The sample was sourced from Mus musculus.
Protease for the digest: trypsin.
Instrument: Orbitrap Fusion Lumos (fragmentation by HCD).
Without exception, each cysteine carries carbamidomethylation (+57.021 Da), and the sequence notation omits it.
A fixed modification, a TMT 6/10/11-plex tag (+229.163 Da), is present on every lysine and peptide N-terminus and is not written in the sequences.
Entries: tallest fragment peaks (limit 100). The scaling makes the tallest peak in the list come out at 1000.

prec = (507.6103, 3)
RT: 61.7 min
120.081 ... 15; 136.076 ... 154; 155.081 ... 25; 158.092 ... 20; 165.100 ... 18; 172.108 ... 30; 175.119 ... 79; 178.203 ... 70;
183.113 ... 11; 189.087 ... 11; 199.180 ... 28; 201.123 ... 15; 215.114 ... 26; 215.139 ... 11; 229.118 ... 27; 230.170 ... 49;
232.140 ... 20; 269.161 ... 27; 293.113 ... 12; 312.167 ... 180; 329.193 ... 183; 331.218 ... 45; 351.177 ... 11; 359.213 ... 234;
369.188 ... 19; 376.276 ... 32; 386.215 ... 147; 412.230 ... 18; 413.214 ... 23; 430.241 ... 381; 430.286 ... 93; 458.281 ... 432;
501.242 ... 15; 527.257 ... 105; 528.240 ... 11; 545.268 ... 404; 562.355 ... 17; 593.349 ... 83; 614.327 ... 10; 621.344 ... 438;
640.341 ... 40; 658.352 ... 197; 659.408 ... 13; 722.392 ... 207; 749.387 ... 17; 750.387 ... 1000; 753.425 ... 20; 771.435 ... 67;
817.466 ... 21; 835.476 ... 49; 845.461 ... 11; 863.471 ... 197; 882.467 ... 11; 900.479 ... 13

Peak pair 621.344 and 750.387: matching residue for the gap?
The spacing of 129.043 matches glutamate (E), whose residue mass is 129.043.

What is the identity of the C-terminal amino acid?
Arginine (R)

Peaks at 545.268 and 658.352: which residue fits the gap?
They sit 113.084 apart, and that matches leucine or isoleucine (L/I) (residue mass 113.084).

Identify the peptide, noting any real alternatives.
EVYELLDTPGR
Confidence: confident

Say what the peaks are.
| m/z | ion |
|---|---|
| 175.12 | y1 |
| 232.14 | y2 |
| 329.19 | y3 |
| 165.10 | y3++ |
| 430.24 | y4 |
| 545.27 | y5 |
| 658.35 | y6 |
| 771.44 | y7 |
| 900.48 | y8 |
| 359.21 | b1 |
| 458.28 | b2 |
| 621.34 | b3 |
| 750.39 | b4 |
| 863.47 | b5 |
| 158.09 | y1-NH3 |
| 215.11 | y2-NH3 |
| 312.17 | y3-NH3 |
| 412.23 | y4-H2O |
| 413.21 | y4-NH3 |
| 527.26 | y5-H2O |
| 528.24 | y5-NH3 |
| 640.34 | y6-H2O |
| 753.43 | y7-H2O |
| 882.47 | y8-H2O |
| 845.46 | b5-H2O |
| 331.22 | a1 |
| 430.29 | a2 |
| 593.35 | a3 |
| 722.39 | a4 |
| 835.48 | a5 |
| 155.08 | PG internal |
| 201.12 | LD-CO internal |
| 229.12 | LD internal |
| 293.11 | YE internal |
| 136.08 | imm. Y |
| 230.17 | whole tag |

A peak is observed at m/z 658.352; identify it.
mz=658.352; ion=y6; description=the last 6 residues (LDTPGR), charge 1+